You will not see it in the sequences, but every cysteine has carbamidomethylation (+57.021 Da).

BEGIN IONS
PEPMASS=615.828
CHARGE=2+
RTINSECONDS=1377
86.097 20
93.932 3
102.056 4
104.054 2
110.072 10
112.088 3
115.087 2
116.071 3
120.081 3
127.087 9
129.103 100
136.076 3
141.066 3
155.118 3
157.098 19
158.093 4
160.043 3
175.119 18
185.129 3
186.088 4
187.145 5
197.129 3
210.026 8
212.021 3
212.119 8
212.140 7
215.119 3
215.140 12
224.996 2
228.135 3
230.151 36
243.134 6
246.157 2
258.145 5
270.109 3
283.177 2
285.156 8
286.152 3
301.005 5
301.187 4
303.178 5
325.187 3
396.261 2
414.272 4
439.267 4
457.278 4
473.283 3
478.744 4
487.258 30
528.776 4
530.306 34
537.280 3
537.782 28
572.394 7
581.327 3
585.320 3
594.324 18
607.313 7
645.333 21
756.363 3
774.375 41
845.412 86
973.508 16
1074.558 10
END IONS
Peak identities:
175.119 y1 +R
246.157 y2 +A
303.178 y3 +G
473.283 y5 +GI
530.306 y6 +G
645.333 y7 +D
774.375 y8 +E
845.412 y9 +A
973.508 y10 +K
487.258 y10++
1074.558 y11 +T
537.782 y11++
157.098 b1 +[+43.0058]-I
258.145 b2 +T
457.278 b4 +KA
528.776 b11++
158.093 y1-NH3
286.152 y3-NH3
756.363 y8-H2O
478.744 y10-NH3++
439.267 b4-H2O
129.103 a1
230.151 a2
607.313 parent-NH3++
228.135 internal GGI
283.177 internal TKA-H2O
285.156 internal GGIG
301.187 internal TKA
86.097 imm. L/I
102.056 imm. E
112.088 imm. R-NH3
Candidates:
1. [+43.0058]-ITKAEDGGIGAR, 0.85
Chemical formula: C50H87N17O19
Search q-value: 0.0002

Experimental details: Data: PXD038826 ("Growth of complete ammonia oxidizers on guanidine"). The sample comes from Candidatus Nitrospira inopinata. Proteolytic enzyme: trypsin. Tandem mass spectra were obtained on Q Exactive HF by means of HCD fragmentation.